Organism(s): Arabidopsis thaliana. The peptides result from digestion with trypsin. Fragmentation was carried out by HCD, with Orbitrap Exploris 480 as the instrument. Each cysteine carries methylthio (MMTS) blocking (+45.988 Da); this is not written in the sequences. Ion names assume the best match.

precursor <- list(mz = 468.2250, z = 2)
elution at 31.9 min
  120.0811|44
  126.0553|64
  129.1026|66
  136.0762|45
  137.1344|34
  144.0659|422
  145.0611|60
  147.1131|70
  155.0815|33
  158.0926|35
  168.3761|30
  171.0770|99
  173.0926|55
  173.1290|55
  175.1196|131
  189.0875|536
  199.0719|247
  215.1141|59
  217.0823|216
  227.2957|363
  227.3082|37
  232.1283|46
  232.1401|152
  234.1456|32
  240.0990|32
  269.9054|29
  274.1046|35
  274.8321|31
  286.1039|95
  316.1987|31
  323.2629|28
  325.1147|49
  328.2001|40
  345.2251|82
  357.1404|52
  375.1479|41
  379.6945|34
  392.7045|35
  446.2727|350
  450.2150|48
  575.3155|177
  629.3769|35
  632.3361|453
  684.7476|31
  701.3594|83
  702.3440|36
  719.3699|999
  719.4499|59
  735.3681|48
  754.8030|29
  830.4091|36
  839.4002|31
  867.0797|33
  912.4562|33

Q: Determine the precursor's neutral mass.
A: First m/z − 1.00728, then × 2: 934.435 Da.

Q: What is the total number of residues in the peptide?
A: 9 amino acid residues.

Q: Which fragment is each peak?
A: 175.12 is y1 | 232.14 is y2 | 345.23 is y3 | 446.27 is y4 | 575.32 is y5 | 632.34 is y6 | 719.37 is y7 | 217.08 is b2 | 158.09 is y1-NH3 | 215.11 is y2-NH3 | 328.20 is y3-NH3 | 701.36 is y7-H2O | 702.34 is y7-NH3 | 199.07 is b2-H2O | 286.10 is b3-H2O | 189.09 is a2 | 145.06 is int. SG | 274.10 is int. SGE

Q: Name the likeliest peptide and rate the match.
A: DTSGETLGR 0.99

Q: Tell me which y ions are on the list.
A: y1, y2, y3, y4, y5, y6 and y7.

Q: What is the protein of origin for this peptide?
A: Heat shock protein 90-2 (HSP90-2, P55737), residues 162 to 170; number of other genes with the same peptide: 2.